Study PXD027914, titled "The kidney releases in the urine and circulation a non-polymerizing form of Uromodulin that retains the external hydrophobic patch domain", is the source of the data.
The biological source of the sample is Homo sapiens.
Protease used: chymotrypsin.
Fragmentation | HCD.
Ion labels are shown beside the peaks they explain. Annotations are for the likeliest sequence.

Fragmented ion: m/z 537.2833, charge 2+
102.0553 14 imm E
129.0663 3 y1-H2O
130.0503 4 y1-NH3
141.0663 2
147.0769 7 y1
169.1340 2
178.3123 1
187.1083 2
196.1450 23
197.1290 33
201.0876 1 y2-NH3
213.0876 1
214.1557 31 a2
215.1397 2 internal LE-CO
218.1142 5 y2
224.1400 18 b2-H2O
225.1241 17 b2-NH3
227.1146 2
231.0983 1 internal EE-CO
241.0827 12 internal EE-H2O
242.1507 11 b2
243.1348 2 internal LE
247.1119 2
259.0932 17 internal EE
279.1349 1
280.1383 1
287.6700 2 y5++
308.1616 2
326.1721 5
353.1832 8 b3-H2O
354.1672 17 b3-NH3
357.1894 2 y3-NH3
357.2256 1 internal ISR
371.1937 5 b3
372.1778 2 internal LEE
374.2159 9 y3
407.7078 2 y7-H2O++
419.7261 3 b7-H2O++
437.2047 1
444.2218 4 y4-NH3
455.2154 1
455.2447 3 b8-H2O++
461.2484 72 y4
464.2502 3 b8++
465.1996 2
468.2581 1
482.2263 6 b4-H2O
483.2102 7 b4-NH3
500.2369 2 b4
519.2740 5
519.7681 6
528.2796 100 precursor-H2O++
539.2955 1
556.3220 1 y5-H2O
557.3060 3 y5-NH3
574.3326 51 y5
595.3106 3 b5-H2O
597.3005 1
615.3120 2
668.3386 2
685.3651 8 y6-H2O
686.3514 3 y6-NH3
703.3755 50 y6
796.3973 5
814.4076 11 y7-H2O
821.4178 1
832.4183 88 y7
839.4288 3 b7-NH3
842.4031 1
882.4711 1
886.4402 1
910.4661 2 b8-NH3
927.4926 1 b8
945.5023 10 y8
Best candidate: QLEEISRAQ
Chance of being right: 99%
Modified residues: none
Elemental formula: C44H76N14O17
Precursor error: +0.7 ppm
Intensity explained: 85%
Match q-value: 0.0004
Protein's organism: Homo sapiens
Precursor neutral mass: 1072.552 Da
Cleavage: one end was not made by the enzyme